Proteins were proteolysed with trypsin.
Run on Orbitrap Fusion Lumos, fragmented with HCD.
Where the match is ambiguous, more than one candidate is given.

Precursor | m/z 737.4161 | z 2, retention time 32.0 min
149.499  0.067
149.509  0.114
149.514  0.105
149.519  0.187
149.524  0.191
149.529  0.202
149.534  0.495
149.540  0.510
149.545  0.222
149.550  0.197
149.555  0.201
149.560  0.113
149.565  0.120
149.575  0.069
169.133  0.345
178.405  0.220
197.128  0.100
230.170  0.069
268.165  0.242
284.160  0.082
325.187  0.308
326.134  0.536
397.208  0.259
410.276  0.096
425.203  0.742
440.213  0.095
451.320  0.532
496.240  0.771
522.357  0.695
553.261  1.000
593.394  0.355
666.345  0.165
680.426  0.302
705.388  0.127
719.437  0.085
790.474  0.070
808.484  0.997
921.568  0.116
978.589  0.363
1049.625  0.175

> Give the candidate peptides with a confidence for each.
1. [Acetyl]-ADPVAGIAGSAAK[TMTpro]	firm, 99%

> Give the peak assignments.
553.261 -> b6, 808.484 -> y6, 496.240 -> b5, 425.203 -> b4, 522.357 -> y2, 326.134 -> b3, 451.320 -> y1, 978.589 -> y8, 593.394 -> y3, 169.133 -> PV-CO internal, 325.187 -> PVAG internal, 680.426 -> y4, 397.208 -> a4, 268.165 -> PVA internal, 1049.625 -> y9, 666.345 -> b7, 921.568 -> y7, 197.128 -> PV internal, 719.437 -> y5-H2O, 790.474 -> y6-H2O